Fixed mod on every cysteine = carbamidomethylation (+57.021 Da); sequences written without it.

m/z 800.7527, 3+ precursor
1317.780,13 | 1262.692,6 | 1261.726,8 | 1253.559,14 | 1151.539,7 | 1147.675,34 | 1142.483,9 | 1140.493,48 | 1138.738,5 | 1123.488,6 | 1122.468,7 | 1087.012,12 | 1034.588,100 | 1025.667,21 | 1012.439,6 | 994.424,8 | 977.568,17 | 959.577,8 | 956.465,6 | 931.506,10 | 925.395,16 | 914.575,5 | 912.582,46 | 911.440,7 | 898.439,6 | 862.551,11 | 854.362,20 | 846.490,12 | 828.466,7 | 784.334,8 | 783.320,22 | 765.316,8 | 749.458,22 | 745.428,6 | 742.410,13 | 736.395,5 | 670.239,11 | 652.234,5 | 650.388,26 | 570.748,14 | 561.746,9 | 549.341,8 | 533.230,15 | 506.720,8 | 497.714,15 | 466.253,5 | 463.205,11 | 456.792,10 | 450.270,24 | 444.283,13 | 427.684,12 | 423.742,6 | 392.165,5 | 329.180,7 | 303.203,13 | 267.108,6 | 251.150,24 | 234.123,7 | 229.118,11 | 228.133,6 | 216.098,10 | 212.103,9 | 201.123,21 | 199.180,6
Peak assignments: y3+ 303.20 | y4+ 450.27 | y5+ 549.34 | y6+ 650.39 | y7+ 749.46 | y8+ 862.55 | y9+ 977.57 | y10+ 1034.59 | y11+ 1147.68 | y13+ 1317.78 | b2+ 267.11 | b6+ 670.24 | b7+ 783.32 | b7++ 392.17 | b8+ 854.36 | b8++ 427.68 | b9+ 925.40 | b9++ 463.21 | b10+ 1012.44 | b10++ 506.72 | b12+ 1140.49 | b12++ 570.75 | b13+ 1253.56 | b6-H2O+ 652.23 | b7-H2O+ 765.32 | b10-H2O+ 994.42 | b10-H2O++ 497.71 | b11-H2O++ 533.23 | b12-H2O+ 1122.47 | b12-H2O++ 561.75 | int VT 201.12 | int SAG 216.10 | int NI 228.13 | int DL 229.12 | int SAGL 329.18
Peptide: EHSDSNIAASAGLLGDLVTVFGVK (confident, 98%)
Precursor error: +1.3 ppm
Intensity explained: 66%
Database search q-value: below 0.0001
Order not fixed by the main ion series: E1-H2, S3-N6, G22-K24

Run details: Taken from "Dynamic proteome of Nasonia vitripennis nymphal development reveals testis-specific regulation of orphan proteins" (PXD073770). Organism(s): Nasonia vitripennis. The protease here was trypsin. The spectra were recorded on Q Exactive HF.